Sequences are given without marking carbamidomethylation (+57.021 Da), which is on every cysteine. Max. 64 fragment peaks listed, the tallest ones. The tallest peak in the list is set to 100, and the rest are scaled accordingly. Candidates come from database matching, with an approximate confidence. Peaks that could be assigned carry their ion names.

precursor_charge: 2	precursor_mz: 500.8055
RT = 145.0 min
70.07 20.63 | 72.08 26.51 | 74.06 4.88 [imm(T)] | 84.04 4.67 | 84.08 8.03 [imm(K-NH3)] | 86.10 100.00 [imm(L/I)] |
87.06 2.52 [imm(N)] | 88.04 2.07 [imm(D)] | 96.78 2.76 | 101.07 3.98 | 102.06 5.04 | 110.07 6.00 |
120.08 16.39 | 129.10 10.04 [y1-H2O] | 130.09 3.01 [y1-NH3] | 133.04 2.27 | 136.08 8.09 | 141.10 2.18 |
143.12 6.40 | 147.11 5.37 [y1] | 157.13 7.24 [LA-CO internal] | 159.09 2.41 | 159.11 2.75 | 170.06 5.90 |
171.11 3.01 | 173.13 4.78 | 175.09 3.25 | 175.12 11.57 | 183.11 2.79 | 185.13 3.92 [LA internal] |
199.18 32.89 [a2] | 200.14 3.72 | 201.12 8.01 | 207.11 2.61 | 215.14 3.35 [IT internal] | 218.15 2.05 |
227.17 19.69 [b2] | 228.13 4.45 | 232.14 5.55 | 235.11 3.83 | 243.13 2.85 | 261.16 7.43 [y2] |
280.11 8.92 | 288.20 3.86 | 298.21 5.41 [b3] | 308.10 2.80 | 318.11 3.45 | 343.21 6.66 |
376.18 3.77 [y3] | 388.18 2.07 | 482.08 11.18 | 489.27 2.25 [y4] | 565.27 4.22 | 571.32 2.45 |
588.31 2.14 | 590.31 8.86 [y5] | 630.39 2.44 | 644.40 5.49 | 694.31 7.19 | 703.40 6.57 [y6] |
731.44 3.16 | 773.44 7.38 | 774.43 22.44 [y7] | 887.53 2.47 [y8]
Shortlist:
- LLAITLDNK	secure
Mods: none
Elemental formula: C45H81N11O14
Bonds covered: 8 of 8
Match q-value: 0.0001
Measured neutral mass: 999.596 Da

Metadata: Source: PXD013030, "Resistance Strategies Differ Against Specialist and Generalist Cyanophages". Experimental condition: organism: Synechococcus; treatment: cyanophage infection. Protease: trypsin. MS2 spectra: HCD, acquired on Q Exactive.